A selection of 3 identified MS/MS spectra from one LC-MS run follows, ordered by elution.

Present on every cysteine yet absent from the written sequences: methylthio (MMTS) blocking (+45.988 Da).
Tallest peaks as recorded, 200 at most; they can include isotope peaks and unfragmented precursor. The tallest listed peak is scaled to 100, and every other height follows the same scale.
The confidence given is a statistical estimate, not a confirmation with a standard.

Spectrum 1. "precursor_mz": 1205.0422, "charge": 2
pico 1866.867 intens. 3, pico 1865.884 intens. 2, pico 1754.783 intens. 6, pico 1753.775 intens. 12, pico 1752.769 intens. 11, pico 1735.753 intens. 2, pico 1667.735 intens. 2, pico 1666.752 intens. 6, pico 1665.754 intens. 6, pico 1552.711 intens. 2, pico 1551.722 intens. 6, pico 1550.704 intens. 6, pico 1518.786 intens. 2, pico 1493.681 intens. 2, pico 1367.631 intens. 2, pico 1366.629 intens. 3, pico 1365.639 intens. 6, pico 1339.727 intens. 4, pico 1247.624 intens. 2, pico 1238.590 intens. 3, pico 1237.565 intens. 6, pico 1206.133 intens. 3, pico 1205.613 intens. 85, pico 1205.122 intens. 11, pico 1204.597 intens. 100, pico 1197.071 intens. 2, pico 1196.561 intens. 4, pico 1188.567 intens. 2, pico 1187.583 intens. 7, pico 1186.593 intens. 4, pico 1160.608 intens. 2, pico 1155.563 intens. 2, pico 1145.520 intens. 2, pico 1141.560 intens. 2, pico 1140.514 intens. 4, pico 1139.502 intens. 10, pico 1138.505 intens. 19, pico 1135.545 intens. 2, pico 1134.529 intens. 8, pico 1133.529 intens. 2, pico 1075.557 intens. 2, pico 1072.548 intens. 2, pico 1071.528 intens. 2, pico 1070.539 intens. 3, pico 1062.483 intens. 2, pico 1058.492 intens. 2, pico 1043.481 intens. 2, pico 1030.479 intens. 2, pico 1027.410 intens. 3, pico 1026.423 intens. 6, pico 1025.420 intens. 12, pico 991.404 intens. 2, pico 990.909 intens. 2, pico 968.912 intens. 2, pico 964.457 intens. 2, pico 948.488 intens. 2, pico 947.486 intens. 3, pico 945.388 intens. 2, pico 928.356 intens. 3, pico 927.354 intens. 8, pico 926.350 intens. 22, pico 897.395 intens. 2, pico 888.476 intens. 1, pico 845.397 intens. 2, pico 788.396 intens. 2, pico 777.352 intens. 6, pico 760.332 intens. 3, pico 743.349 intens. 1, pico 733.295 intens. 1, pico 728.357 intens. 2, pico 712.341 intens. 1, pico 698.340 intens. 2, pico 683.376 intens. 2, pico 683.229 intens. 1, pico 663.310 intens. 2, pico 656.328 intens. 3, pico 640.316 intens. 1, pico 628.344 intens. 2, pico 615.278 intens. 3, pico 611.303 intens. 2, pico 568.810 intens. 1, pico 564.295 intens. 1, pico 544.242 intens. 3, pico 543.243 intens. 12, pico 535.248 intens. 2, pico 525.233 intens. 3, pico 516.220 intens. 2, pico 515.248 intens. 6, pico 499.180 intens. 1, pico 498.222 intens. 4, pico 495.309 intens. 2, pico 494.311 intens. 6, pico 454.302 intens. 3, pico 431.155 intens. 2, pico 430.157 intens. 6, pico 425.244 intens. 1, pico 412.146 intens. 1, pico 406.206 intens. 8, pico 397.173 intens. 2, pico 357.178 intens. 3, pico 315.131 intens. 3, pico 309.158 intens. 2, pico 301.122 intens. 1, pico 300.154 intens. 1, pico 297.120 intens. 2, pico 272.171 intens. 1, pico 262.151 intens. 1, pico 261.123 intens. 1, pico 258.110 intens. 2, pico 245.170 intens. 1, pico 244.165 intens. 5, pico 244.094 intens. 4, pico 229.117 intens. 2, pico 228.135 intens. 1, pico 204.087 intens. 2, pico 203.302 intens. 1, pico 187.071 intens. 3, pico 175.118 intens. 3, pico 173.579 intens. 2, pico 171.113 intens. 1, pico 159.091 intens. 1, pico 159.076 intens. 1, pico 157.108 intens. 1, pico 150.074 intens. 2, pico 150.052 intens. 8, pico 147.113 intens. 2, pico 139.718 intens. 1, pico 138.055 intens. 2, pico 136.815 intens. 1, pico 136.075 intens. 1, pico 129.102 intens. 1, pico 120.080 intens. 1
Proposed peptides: {"GEQDLISN[Deamidated]GQQVLVCNQEGSSR with an M+1 precursor": 0.90}
Fragment ions:
m/z 157.108: y_1-H2O
m/z 159.076: a_2
m/z 175.118: y_1
m/z 187.071: b_2
m/z 228.135: int QV
m/z 229.117: int DL
m/z 244.094: int QD
m/z 258.110: int EQ
m/z 262.151: y_2
m/z 297.120: b_3-H2O
m/z 315.131: b_3
m/z 357.178: int QDL
m/z 406.206: y_4
m/z 412.146: b_4-H2O
m/z 430.157: b_4
m/z 515.248: a_5
m/z 525.233: b_5-H2O
m/z 535.248: y_5
m/z 543.243: b_5
m/z 544.242: b_5 M+1
m/z 656.328: b_6
m/z 663.310: y_6
m/z 743.349: b_7
m/z 760.332: y_7-NH3
m/z 777.352: y_7
m/z 897.395: b_9-H2O
m/z 926.350: y_8
m/z 927.354: y_8 M+1
m/z 928.356: y_8 M+2
m/z 1025.420: y_9
m/z 1026.423: y_9 M+1
m/z 1043.481: b_10
m/z 1138.505: y_10
m/z 1139.502: y_10 M+1
m/z 1140.514: y_10 M+2
m/z 1237.565: y_11
m/z 1365.639: y_12
m/z 1493.681: y_13
m/z 1550.704: y_14
m/z 1665.754: y_15
m/z 1666.752: y_15 M+1
m/z 1735.753: y_16-NH3
m/z 1752.769: y_16
m/z 1753.775: y_16 M+1
m/z 1754.783: y_16 M+2
m/z 1865.884: y_17

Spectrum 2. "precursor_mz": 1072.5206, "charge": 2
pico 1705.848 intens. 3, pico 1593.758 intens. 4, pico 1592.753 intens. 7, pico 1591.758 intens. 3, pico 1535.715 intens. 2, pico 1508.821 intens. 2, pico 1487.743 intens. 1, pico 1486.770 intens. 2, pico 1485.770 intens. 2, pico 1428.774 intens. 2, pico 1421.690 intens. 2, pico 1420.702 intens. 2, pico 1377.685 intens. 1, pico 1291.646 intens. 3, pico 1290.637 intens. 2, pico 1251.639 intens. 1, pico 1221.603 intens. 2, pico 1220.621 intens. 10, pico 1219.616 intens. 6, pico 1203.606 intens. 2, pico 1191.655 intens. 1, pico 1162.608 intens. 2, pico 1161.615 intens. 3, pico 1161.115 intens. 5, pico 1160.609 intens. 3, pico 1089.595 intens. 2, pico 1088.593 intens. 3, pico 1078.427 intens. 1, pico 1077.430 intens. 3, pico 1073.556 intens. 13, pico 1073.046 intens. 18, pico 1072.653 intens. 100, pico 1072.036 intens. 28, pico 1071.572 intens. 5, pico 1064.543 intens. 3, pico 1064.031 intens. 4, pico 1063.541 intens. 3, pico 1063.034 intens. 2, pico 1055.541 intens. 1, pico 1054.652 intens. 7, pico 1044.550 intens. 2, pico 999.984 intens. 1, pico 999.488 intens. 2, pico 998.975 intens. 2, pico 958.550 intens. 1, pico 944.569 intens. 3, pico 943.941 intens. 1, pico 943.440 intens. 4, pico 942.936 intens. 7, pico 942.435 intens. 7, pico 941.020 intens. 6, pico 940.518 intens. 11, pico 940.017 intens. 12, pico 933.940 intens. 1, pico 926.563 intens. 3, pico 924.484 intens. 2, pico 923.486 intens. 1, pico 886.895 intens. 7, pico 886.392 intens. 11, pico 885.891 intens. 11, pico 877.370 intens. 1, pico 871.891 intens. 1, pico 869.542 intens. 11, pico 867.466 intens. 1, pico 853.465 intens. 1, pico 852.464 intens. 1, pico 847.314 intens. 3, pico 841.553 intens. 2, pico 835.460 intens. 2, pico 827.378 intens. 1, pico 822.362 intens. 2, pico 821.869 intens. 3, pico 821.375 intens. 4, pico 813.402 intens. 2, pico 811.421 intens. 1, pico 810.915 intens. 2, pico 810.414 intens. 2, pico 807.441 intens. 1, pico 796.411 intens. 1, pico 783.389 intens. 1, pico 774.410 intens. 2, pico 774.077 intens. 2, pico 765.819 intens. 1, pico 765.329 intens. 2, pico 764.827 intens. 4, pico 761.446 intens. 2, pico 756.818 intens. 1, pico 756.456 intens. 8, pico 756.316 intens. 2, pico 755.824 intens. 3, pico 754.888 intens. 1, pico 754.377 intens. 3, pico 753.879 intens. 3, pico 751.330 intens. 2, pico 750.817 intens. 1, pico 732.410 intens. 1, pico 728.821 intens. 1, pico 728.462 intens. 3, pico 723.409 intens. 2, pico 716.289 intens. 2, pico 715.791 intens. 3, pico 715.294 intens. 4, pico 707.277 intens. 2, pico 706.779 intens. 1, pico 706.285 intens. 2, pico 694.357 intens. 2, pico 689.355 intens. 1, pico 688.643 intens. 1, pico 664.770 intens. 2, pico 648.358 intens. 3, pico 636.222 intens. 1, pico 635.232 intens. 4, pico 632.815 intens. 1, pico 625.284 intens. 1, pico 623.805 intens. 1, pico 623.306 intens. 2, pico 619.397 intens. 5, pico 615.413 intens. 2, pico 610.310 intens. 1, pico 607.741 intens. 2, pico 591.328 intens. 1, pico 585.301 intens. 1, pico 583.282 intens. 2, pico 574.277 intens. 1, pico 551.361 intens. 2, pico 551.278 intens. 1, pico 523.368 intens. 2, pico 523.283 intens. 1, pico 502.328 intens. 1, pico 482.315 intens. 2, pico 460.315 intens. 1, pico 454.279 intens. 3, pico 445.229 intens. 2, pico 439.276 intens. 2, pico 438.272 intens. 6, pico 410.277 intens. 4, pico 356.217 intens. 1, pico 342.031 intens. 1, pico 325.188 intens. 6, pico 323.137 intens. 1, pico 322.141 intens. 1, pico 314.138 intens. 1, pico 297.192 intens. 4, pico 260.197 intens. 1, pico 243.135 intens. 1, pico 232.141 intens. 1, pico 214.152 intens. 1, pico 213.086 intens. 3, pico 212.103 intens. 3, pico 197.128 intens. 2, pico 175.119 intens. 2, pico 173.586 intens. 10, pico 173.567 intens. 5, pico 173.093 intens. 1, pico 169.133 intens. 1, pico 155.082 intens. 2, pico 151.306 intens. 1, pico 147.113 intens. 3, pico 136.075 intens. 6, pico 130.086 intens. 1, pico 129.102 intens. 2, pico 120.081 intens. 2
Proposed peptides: {"CDVRDPDMVHNTVLELIK with an M+1 precursor": 0.99}
Fragment ions:
m/z 129.102: y_1-H2O
m/z 130.086: y_1-NH3
m/z 147.113: y_1
m/z 260.197: y_2
m/z 502.328: y_4
m/z 607.741: b_10²⁺
m/z 615.413: y_5
m/z 635.232: b_5
m/z 664.770: b_11²⁺
m/z 706.285: b_12-H2O²⁺
m/z 715.294: b_12²⁺
m/z 715.791: b_12²⁺ M+1
m/z 716.289: b_12²⁺ M+2
m/z 755.824: b_13-H2O²⁺
m/z 764.827: b_13²⁺
m/z 765.329: b_13²⁺ M+1
m/z 821.375: b_14²⁺
m/z 821.869: b_14²⁺ M+1
m/z 847.314: b_7
m/z 877.370: b_15-NH3²⁺
m/z 885.891: b_15²⁺
m/z 886.392: b_15²⁺ M+1
m/z 886.895: b_15²⁺ M+2
m/z 940.017: y_16²⁺
m/z 940.518: y_16²⁺ M+1
m/z 941.020: y_16²⁺ M+2
m/z 942.435: b_16²⁺
m/z 942.936: b_16²⁺ M+1
m/z 943.440: b_16²⁺ M+2
m/z 943.941: b_16²⁺ M+3
m/z 998.975: b_17²⁺
m/z 1063.034: prec-H2O²⁺
m/z 1063.541: prec-H2O²⁺ M+1
m/z 1072.036: prec²⁺
m/z 1077.430: b_9
m/z 1078.427: b_9 M+1
m/z 1508.821: y_13

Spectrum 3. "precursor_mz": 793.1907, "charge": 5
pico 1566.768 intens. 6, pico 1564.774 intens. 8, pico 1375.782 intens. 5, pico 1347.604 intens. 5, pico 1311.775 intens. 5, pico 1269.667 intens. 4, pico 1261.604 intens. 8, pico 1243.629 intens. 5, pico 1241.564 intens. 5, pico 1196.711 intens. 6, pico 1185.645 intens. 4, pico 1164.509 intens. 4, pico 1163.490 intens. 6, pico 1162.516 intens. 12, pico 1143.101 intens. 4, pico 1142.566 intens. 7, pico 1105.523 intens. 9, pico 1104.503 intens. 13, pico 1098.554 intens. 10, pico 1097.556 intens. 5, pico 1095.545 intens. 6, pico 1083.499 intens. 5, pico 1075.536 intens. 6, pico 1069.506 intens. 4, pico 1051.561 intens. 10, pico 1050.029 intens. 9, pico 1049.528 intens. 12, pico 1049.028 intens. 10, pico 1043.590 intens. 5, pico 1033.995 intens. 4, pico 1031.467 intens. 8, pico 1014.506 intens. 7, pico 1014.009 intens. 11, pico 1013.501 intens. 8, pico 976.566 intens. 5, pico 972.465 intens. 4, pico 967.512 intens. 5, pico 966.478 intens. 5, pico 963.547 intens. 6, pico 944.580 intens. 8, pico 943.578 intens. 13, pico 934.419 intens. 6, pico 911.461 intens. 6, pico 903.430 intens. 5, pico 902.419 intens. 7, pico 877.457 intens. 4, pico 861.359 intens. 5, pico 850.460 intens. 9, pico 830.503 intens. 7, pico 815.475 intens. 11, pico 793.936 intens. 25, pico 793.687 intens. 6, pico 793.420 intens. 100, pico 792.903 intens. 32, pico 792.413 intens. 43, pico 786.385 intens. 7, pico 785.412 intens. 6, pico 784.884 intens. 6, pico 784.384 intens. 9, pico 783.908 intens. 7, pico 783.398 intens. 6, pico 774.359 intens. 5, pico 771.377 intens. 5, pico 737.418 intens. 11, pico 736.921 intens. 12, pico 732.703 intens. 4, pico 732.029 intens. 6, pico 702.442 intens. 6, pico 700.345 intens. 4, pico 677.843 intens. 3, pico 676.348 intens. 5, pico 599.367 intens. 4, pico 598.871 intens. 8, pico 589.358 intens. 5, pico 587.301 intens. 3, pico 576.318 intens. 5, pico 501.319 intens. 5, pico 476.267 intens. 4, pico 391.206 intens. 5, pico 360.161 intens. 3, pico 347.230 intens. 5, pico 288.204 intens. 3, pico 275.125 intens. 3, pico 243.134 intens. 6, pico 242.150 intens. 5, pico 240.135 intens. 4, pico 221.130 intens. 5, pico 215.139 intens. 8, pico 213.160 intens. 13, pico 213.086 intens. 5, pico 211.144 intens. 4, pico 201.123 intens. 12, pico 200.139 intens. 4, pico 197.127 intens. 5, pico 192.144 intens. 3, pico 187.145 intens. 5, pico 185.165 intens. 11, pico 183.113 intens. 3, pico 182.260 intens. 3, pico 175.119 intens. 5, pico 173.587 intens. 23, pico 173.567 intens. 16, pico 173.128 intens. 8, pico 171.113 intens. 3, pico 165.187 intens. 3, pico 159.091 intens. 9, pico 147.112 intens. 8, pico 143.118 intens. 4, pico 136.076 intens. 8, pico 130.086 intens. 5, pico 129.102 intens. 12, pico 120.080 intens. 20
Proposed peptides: {"LSGDWNPLHIDPDFASVAGFEKPILHGLCTFGFSAR with an M+1 precursor": 0.90}
Fragment ions:
m/z 120.080: immonium F
m/z 159.091: immonium W
m/z 173.128: a_2
m/z 175.119: y_1
m/z 183.113: b_2-H2O
m/z 201.123: b_2
m/z 240.135: b_3-H2O
m/z 732.703: y_20³⁺
m/z 785.412: y_22³⁺
m/z 911.461: y_16²⁺
m/z 1013.501: y_18²⁺
m/z 1014.009: y_18²⁺ M+1
m/z 1014.506: y_18²⁺ M+2
m/z 1049.028: y_19²⁺
m/z 1049.528: y_19²⁺ M+1
m/z 1050.029: y_19²⁺ M+2
m/z 1098.554: y_20²⁺
m/z 1104.503: y_10
m/z 1241.564: y_11
m/z 1564.774: y_14

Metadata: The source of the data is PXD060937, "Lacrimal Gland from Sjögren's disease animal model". The analysed material came from Mus musculus. Experimental condition: material: lacrimal gland; strain: BALB/c; health: healthy control; time: 38 weeks of age; extract: urea lysate, S-Trap tryptic digest. Peptides were produced with trypsin as the protease. Instrument: Orbitrap Fusion ETD; fragmentation: HCD.